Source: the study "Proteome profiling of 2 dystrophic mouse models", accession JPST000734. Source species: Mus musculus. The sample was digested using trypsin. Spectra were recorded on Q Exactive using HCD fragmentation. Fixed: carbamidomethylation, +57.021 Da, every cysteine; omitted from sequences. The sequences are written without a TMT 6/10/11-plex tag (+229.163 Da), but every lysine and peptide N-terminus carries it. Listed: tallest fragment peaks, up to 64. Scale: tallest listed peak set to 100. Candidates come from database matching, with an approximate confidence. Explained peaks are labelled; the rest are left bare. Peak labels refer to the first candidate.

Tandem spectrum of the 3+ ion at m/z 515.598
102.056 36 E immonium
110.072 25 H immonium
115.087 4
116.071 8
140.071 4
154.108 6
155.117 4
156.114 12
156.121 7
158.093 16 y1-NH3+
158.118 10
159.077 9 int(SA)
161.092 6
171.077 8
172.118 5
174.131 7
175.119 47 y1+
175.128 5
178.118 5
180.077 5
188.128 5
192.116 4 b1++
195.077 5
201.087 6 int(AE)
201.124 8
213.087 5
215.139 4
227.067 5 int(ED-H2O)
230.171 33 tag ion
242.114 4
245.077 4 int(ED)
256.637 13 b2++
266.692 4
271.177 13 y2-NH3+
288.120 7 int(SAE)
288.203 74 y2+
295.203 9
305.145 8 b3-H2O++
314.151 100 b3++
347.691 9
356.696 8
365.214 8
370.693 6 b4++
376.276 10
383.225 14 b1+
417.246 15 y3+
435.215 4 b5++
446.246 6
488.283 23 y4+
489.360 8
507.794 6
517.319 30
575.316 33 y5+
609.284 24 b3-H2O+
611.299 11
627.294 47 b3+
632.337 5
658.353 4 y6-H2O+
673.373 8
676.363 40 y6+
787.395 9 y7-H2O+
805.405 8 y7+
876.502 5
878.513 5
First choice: H[Oxidation]EDLETSAELR
Confidence in the match: high
Mods: oxidation on H1
Formula: C61[13C]4H106N17[15N]O25
Calculated mass: 1543.7681 Da
Matched intensity: 71%
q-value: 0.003
Measured neutral mass: 1543.772 Da
Order taken from the database: none